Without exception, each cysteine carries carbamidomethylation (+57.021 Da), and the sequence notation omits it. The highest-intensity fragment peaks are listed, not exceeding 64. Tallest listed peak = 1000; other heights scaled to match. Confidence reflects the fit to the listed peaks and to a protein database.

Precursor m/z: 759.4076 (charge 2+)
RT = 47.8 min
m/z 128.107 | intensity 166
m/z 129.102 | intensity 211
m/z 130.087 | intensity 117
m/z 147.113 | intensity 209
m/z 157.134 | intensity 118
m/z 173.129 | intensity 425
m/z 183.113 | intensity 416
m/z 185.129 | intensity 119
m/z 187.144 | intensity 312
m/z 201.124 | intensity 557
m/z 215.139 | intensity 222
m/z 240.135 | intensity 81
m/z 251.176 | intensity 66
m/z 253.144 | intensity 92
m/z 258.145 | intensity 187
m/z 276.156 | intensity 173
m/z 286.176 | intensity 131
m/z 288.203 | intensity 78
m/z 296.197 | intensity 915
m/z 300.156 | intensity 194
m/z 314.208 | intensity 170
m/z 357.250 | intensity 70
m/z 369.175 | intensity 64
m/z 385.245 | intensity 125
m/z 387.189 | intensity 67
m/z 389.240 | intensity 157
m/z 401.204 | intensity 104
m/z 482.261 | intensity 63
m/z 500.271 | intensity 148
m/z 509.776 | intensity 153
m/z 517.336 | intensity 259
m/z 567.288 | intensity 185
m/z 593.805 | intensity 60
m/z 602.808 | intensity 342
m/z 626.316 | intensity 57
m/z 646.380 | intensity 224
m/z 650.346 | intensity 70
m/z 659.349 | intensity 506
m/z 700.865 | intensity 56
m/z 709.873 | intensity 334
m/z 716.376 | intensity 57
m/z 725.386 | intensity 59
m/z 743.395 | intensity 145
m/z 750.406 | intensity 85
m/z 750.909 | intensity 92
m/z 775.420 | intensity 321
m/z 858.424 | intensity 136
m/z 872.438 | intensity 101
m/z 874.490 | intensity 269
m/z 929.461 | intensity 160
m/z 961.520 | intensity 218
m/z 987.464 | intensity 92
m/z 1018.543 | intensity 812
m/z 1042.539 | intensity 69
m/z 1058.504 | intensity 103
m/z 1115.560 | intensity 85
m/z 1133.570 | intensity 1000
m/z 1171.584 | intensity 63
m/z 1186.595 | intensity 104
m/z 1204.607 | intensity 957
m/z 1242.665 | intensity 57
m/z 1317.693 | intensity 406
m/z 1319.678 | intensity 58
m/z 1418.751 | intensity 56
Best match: VTLADGSVEEKIEK (prob. 99%)
Precursor mass error: +1.4 ppm; Backbone bonds with an ion: 13 of 13; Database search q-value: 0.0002; From protein: Putative RagB/SusD domain protein (PBR_0605, D8DZJ9); Position in protein: 385-398; Protein's organism: Segatella baroniae; Neutral mass: 1516.801 Da
Peaks accounted for: y1-H2O (129.102); y1-NH3 (130.087); y1 (147.113); int(LA-CO) (157.134); a2 (173.129); b2-H2O (183.113); int(LA) (185.129); int(TL-CO) (187.144); b2 (201.124); int(TL) (215.139); y2-H2O (258.145); y2 (276.156); int(TLA) (286.176); b3-H2O (296.197); int(LAD) (300.156); b3 (314.208); a4 (357.250); int(EEK-H2O) (369.175); b4 (385.245); int(EEK) (387.189); y3 (389.240); int(TLAD) (401.204); b5-H2O (482.261); b5 (500.271); y9++ (509.776); y4 (517.336); y10++ (567.288); y11-H2O++ (593.805); y11++ (602.808); b7-H2O (626.316); y5 (646.380); y12-H2O++ (650.346); y12++ (659.349); y13-H2O++ (700.865); y13++ (709.873); b8-H2O (725.386); b8 (743.395); parent-H2O++ (750.406); parent-H2O++ isotope (750.909); y6 (775.420); b9 (872.438); y7 (874.490); y8 (961.520); y9 (1018.543); y10-H2O (1115.560); y10 (1133.570); y11-H2O (1186.595); y11 (1204.607); b12 (1242.665); y12 (1317.693); y13 (1418.751)

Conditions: Derived from Segatella baroniae B14. Sample details: strain: B14; material: cells; medium: M2-B. Peptides were produced with trypsin as the protease. The measurements used Q Exactive HF as the mass spectrometer and HCD for fragmentation.